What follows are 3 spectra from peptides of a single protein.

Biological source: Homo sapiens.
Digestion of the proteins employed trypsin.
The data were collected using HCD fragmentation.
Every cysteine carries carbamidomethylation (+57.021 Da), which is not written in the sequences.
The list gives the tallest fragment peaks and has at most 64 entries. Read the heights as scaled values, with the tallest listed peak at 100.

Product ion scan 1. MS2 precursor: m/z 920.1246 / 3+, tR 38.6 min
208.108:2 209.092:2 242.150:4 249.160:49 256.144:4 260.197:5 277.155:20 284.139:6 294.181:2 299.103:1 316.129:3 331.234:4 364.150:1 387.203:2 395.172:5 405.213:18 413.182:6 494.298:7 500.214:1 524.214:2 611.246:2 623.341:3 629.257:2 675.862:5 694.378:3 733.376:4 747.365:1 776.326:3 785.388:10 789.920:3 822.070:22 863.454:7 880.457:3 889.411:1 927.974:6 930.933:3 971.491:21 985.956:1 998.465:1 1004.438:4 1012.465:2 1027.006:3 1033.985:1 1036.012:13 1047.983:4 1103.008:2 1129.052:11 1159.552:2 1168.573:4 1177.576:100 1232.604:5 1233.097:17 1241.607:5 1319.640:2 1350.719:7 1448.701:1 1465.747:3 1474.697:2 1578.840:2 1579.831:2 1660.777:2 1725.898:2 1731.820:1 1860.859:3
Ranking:
1. YIQPWESEFIDSQRVWAEYALK (almost certain)
Peak identities:
208.108 2 ?
209.092 2 ?
242.150 4 internal IQ
249.160 49 a2
256.144 4 internal PW-CO
260.197 5 y2
277.155 20 b2
284.139 6 internal PW
294.181 2 ?
299.103 1 ?
316.129 3 internal WE
331.234 4 y3
364.150 1 internal SEF
387.203 2 b3-H2O
395.172 5 internal PWE-H2O
405.213 18 b3
413.182 6 internal PWE
494.298 7 y4
500.214 1 internal PWES
524.214 2 ?
611.246 2 ?
623.341 3 y5
629.257 2 internal PWESE
675.862 5 y11 2+
694.378 3 y6
733.376 4 y12 2+
747.365 1 ?
776.326 3 internal PWESEF
785.388 10 y19 3+
789.920 3 y13 2+
822.070 22 ?
863.454 7 y14 2+
880.457 3 y7
889.411 1 ?
927.974 6 y15 2+
930.933 3 ?
971.491 21 y16 2+
985.956 1 ?
998.465 1 ?
1004.438 4 ?
1012.465 2 ?
1027.006 3 y17-H2O 2+
1033.985 1 ?
1036.012 13 y17 2+
1047.983 4 ?
1103.008 2 ?
1129.052 11 y18 2+
1159.552 2 ?
1168.573 4 y19-H2O 2+
1177.576 100 y19 2+
1232.604 5 y20-H2O 2+
1233.097 17 y20-NH3 2+
1241.607 5 y20 2+
1319.640 2 ?
1350.719 7 y11
1448.701 1 ?
1465.747 3 y12
1474.697 2 ?
1578.840 2 y13
1579.831 2 y13 isotope
1660.777 2 ?
1725.898 2 y14
1731.820 1 ?
1860.859 3 ?

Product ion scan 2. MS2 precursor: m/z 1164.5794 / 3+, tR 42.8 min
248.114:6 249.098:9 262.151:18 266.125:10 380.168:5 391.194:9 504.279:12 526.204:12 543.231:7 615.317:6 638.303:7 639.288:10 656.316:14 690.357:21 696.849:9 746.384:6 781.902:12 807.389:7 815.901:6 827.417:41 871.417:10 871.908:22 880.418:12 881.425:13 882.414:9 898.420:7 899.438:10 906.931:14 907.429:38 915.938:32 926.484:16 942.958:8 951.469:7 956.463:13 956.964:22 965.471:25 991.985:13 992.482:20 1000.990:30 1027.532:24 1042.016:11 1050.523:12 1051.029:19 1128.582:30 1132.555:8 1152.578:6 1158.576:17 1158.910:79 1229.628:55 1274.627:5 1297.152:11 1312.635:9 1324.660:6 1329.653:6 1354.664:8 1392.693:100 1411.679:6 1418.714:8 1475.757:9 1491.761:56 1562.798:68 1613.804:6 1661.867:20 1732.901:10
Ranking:
1. QHNYLKDGPYITAEEAVAVYTTTVHWLESR (almost certain)
Peak identities:
248.114 6 b2-H2O
249.098 9 b2-NH3
262.151 18 y2
266.125 10 b2
380.168 5 b3
391.194 9 y3
504.279 12 y4
526.204 12 b4-NH3
543.231 7 b4
615.317 6 y10 2+
638.303 7 b5-H2O
639.288 10 b5-NH3
656.316 14 b5
690.357 21 y5
696.849 9 y11 2+
746.384 6 y12 2+
781.902 12 y13 2+
807.389 7 b14-NH3 2+
815.901 6 b14 2+
827.417 41 y6
871.417 10 b15-H2O 2+
871.908 22 b15-NH3 2+
880.418 12 b15 2+
881.425 13 b7-H2O
882.414 9 b7-NH3
898.420 7 ?
899.438 10 b7
906.931 14 b16-H2O 2+
907.429 38 b16-NH3 2+
915.938 32 b16 2+
926.484 16 y7
942.958 8 ?
951.469 7 ?
956.463 13 b8
956.964 22 b17-NH3 2+
965.471 25 b17 2+
991.985 13 b18-H2O 2+
992.482 20 b18-NH3 2+
1000.990 30 b18 2+
1027.532 24 y8
1042.016 11 b19-NH3 2+
1050.523 12 b19 2+
1051.029 19 b19 2+ isotope
1128.582 30 y9
1132.555 8 ?
1152.578 6 ?
1158.576 17 precursor-H2O 3+
1158.910 79 precursor-NH3 3+
1229.628 55 y10
1274.627 5 b23-H2O 2+
1297.152 11 y23 2+
1312.635 9 b11-NH3
1324.660 6 b24-NH3 2+
1329.653 6 b11
1354.664 8 y24 2+
1392.693 100 y11
1411.679 6 ?
1418.714 8 y25 2+
1475.757 9 ?
1491.761 56 y12
1562.798 68 y13
1613.804 6 y28 2+
1661.867 20 y14
1732.901 10 y15

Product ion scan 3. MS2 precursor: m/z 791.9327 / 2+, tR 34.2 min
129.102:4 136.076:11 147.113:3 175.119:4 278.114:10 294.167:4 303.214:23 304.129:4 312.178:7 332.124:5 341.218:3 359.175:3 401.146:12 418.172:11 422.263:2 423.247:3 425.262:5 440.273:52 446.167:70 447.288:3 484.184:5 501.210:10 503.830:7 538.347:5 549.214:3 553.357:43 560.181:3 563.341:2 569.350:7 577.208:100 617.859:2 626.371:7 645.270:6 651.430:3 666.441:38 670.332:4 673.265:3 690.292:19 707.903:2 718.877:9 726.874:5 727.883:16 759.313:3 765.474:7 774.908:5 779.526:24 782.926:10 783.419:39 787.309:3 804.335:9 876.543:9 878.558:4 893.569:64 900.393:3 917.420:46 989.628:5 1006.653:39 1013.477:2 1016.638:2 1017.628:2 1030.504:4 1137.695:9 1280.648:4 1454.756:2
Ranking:
1. [-17.0265]-QGYNMLNLLIHRK (almost certain)
Peak identities:
129.102 4 y1-H2O
136.076 11 Imm-Y
147.113 3 y1
175.119 4 ?
278.114 10 internal YN
294.167 4 internal HR
303.214 23 y2
304.129 4 a3
312.178 7 ?
332.124 5 b3
341.218 3 internal LNL
359.175 3 internal NML
401.146 12 ?
418.172 11 a4
422.263 2 y3-H2O
423.247 3 y3-NH3
425.262 5 ?
440.273 52 y3
446.167 70 b4
447.288 3 y7 2+
484.184 5 ?
501.210 10 ?
503.830 7 y8 2+
538.347 5 ?
549.214 3 a5
553.357 43 y4
560.181 3 b5-NH3
563.341 2 ?
569.350 7 y9 2+
577.208 100 b5
617.859 2 y10-NH3 2+
626.371 7 y10 2+
645.270 6 ?
651.430 3 ?
666.441 38 y5
670.332 4 ?
673.265 3 b6-NH3
690.292 19 b6
707.903 2 y11 2+
718.877 9 b12 2+
726.874 5 ?
727.883 16 ?
759.313 3 ?
765.474 7 ?
774.908 5 ?
779.526 24 y6
782.926 10 precursor-H2O 2+
783.419 39 precursor-NH3 2+
787.309 3 b7-NH3
804.335 9 b7
876.543 9 y7-NH3
878.558 4 ?
893.569 64 y7
900.393 3 b8-NH3
917.420 46 b8
989.628 5 y8-NH3
1006.653 39 y8
1013.477 2 b9-NH3
1016.638 2 ?
1017.628 2 ?
1030.504 4 b9
1137.695 9 y9
1280.648 4 b11
1454.756 2 ?

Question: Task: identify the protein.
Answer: Pre-mRNA-processing-splicing factor 8 (PRPF8, Q6P2Q9).